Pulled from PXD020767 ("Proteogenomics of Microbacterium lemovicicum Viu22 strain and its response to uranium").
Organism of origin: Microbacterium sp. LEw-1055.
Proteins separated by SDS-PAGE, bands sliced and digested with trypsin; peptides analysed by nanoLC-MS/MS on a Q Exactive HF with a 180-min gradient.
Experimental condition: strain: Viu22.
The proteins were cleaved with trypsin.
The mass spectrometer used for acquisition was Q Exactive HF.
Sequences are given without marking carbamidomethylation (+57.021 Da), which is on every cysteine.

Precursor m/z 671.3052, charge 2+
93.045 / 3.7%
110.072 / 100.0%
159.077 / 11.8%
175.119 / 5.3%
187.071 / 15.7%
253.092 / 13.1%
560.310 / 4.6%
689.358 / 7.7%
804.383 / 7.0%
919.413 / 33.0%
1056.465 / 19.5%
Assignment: DAVHDDELNASR 0.99
Modified residues: none | Molecular formula: C53H84N18O23 | Calculated monoisotopic mass: 1340.5957 Da | Mass error: +0.1 ppm | Explained intensity: 98% | Backbone bonds with an ion: 7 of 11 | Neutral mass: 1340.596 Da | Residues whose order the peaks leave open: D1-A2, L8-S11
Fragment ions:
- imm. H, 110.072
- a2, 159.077
- y1, 175.119
- b2, 187.071
- int. HD, 253.092
- y5, 560.310
- y6, 689.358
- y7, 804.383
- y8, 919.413
- y9, 1056.465